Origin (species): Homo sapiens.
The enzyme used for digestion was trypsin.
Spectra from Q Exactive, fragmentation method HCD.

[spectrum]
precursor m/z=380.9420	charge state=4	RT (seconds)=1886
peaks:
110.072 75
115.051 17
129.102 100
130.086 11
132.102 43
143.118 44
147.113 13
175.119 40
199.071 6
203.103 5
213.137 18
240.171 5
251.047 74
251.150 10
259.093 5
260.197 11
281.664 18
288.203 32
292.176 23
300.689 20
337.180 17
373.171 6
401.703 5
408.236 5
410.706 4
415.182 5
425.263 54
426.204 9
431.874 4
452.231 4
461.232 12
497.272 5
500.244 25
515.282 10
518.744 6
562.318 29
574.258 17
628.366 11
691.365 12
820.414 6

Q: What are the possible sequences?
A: GGIKEDTEEHHLR
Probability correct: 99%
Alternatives: none close

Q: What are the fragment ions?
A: Imm-H (110.07); y3 (425.26); y1 (175.12); y2 (288.20); y4 (562.32); y3 2+ (213.14); y4 2+ (281.66); b2 (115.05); y5-H2O 2+ (337.18); y9-H2O 2+ (574.26); y5 (691.37); y7 2+ (461.23); HL internal (251.15); y8 2+ (518.74); KED internal (373.17); y6 (820.41); y3-NH3 (408.24); EE internal (259.09); y6-H2O 2+ (401.70); y6 2+ (410.71); y7-H2O 2+ (452.23); y10 3+ (431.87)

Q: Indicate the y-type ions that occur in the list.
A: y1, y2, y3, y4, y5, y6, y7, y8 and y10.

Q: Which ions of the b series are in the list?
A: b2.